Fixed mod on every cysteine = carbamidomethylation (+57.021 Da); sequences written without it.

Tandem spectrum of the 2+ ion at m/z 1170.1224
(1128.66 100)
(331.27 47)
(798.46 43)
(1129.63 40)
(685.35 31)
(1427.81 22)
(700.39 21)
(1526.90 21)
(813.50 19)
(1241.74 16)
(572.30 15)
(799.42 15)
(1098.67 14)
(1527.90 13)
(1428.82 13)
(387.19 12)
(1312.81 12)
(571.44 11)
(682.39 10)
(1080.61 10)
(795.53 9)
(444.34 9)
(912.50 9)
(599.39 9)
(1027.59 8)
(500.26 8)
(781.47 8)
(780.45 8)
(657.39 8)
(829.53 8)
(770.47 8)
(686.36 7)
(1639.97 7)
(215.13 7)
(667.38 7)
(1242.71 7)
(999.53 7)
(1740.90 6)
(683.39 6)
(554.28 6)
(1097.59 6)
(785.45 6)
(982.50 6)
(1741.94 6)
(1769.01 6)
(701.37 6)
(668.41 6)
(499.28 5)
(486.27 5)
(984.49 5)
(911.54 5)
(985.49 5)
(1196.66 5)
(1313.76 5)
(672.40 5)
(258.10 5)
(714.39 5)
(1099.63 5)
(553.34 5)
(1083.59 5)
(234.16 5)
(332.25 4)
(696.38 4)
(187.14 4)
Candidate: TLVQEEIVDAIPSDSGQLIPSK, very strong
PTMs: none
Matched intensity: 71%
Bonds covered: 13 of 21
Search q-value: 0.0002
Precursor neutral mass: 2338.230 Da
Assigned peaks:
187.14 a2
215.13 b2
234.16 y2
331.27 y3
444.34 y4
553.34 b5-H2O
554.28 b5-NH3
571.44 b5
667.38 y6-H2O
672.40 a6
682.39 b6-H2O
685.35 y6
686.36 y6 13C
700.39 b6
701.37 b6 13C
714.39 y14^2
785.45 a7
795.53 b7-H2O
813.50 b7
829.53 y8
912.50 b8
999.53 a9
1027.59 b9
1080.61 b10-H2O
1098.67 b10
1099.63 b10 13C
1128.66 y11
1129.63 y11 13C
1241.74 y12
1242.71 y12 13C
1312.81 y13
1313.76 y13 13C
1427.81 y14
1428.82 y14 13C
1526.90 y15
1527.90 y15 13C
1639.97 y16
1769.01 y17

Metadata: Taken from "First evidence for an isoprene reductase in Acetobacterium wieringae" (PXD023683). Sample conditions: organism: enrichment culture (Acetobacterium wieringae and Comamonas sp.); material: cells; medium: H2/bicarbonate minimal medium; treatment: isoprene; time: 10 days. enzyme=trypsin. The instrument was Orbitrap Fusion Lumos, and the fragmentation method was HCD. Expect fragment mass errors of up to 0.5 m/z.